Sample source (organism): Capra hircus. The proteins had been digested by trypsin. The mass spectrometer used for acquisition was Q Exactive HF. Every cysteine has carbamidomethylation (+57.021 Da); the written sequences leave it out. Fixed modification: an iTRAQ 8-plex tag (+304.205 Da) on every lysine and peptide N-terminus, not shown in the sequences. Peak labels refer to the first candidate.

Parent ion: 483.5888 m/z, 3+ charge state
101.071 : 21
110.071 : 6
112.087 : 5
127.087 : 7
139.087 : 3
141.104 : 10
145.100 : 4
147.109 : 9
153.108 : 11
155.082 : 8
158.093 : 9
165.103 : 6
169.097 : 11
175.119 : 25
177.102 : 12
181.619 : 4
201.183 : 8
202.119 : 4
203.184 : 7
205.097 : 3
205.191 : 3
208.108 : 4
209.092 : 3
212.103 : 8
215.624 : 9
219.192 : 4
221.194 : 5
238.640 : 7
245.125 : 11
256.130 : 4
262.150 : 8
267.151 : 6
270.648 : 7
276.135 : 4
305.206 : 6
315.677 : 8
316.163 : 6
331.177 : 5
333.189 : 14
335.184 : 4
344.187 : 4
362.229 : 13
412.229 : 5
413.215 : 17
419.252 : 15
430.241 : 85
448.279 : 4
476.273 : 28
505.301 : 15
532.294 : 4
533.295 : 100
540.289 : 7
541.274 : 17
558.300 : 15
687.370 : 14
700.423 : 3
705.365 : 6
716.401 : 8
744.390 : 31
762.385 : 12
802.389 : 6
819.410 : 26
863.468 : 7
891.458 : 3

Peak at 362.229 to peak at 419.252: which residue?
A gap of 57.023 fits glycine (G), residue mass 57.021.

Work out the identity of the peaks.
101.071,imm. Q
112.087,imm. R-NH3
127.087,int GP-CO
155.082,int GP
158.093,y1-NH3
169.097,int PA
175.119,y1
177.102,int GF-CO
205.097,int GF
212.103,int GGP
215.624,y4^2+
245.125,y2-NH3
256.130,int PAS
262.150,y2
270.648,y5-H2O^2+
276.135,int FQ
316.163,y3-NH3
333.189,y3
344.187,y6-H2O^2+
362.229,b1
412.229,y4-H2O
413.215,y4-NH3
419.252,b2
430.241,y4
448.279,a3
476.273,b3
505.301,a4
533.295,b4
540.289,y5-H2O
541.274,y5-NH3
558.300,y5
687.370,b6
705.365,y6
744.390,b7
762.385,y7
802.389,y8-NH3
819.410,y8
863.468,a8
891.458,b8

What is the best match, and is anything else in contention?
GGGGPGGFQPASR, probability 0.99

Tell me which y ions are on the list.
y1, y2, y3, y4, y5, y6, y7 and y8.